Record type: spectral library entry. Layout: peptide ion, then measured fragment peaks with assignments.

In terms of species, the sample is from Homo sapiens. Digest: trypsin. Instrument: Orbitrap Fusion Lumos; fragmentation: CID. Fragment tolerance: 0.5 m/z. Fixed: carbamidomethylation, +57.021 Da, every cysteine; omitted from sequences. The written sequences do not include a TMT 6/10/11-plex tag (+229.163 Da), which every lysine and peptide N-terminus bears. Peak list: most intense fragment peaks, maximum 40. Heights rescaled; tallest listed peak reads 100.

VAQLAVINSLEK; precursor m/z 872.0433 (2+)
[329.3] 24 [b(1)+], [376.3] 33 [y(1)+], [400.3] 22 [b(2)+], [505.4] 29 [y(2)+],
[528.4] 64 [b(3)+], [613.5] 16 [a(4)+], [618.4] 13 [y(3)+], [641.5] 49 [b(4)+],
[705.6] 28 [y(4)+], [712.5] 78 [b(5)+], [725.8] 78, [726.5] 20,
[793.6] 11 [b(6)-H2O+], [795.0] 9, [802.5] 10 [y(5)-NH3+], [811.6] 93 [b(6)+],
[812.5] 10 [b(6)+ isotope], [819.6] 70 [y(5)+], [840.1] 16, [850.8] 11,
[863.4] 59 [p-H2O++], [924.7] 53 [b(7)+], [932.7] 100 [y(6)+], [1031.7] 62 [y(7)+],
[1038.7] 23 [b(8)+], [1102.8] 78 [y(8)+], [1125.7] 12 [b(9)+], [1163.7] 21,
[1164.6] 30, [1215.8] 43 [y(9)+], [1220.8] 10 [b(10)-H2O+], [1344.0] 26 [y(10)+],
[1367.9] 33 [b(11)+], [1414.9] 65 [y(11)+], [1514.0] 19, [1585.0] 25,
[1586.0] 29, [1587.0] 12, [1588.0] 14, [1589.0] 19
Estimated confidence: high